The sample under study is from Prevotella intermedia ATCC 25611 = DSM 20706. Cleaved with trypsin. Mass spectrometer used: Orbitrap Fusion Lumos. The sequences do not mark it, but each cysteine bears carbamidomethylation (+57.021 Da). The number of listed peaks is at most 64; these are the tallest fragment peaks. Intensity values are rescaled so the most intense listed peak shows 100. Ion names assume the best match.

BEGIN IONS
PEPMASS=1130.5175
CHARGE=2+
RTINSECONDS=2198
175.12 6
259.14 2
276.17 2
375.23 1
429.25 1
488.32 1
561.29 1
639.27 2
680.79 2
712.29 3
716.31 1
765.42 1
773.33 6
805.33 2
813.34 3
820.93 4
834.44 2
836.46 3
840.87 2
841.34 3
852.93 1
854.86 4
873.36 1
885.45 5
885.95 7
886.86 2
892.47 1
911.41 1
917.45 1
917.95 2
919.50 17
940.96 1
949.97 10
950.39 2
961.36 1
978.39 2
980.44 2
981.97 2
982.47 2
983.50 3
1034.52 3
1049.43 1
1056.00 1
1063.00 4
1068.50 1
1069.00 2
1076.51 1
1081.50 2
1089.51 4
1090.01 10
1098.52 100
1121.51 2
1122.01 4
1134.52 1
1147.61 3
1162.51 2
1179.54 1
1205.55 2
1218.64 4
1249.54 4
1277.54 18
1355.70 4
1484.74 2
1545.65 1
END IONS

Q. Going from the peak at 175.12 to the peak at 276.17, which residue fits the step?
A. The match is threonine (T): gap 101.05, residue mass 101.05.

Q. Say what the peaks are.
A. 175.12 [y1 +R], 276.17 [y2 +T], 375.23 [y3 +V], 488.32 [y4 +L], 765.42 [y6 +NY], 836.46 [y7 +A], 983.50 [y8 +M[Oxidation]], 1098.52 [y9 +D], 852.93 [y14^2], 917.45 [y15^2 +E], 981.97 [y16^2 +E], 712.29 [b6], 841.34 [b7 +E], 978.39 [b8 +H], 1049.43 [b9 +A], 1162.51 [b10 +L], 1277.54 [b11 +D], 639.27 [b11^2], 805.33 [b14^2 +M[Oxidation]AN], 886.86 [b15^2 +Y], 259.14 [y2-NH3], 919.50 [y8-CH4SO], 1034.52 [y9-CH4SO], 1081.50 [y9-NH3], 1147.61 [y10-CH4SO], 1218.64 [y11-CH4SO], 1355.70 [y12-CH4SO], 1484.74 [y13-CH4SO], 820.93 [y14-CH4SO^2], 885.45 [y15-CH4SO^2], 949.97 [y16-CH4SO^2], 961.36 [b8-NH3], 1545.65 [b14-CH4SO], 813.34 [a7], 950.39 [a8], 1134.52 [a10], 1249.54 [a11], 1121.51 [precursor-H2O^2], 1122.01 [precursor-NH3^2], 885.95 [y15-CH4SO^2 13C], 917.95 [y15^2 13C], 982.47 [y16^2 13C]

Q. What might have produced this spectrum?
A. [Gln->pyro-Glu]-QADEEREHALDM[Oxidation]ANYLVTR (near certain)

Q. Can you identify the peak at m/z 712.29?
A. The peak at m/z 712.29 is b6: the first 6 residues (QADEER), charge 1+.

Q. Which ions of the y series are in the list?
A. y1, y2, y3, y4, y6, y7, y8, y9, y14, y15 and y16.

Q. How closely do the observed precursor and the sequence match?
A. The theoretical value, m/z 1130.5186, yields a relative error of -1.0 ppm.

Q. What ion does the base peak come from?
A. What appears at m/z 1098.52 is y9, namely the last 9 residues (DMANYLVTR), charge 1+.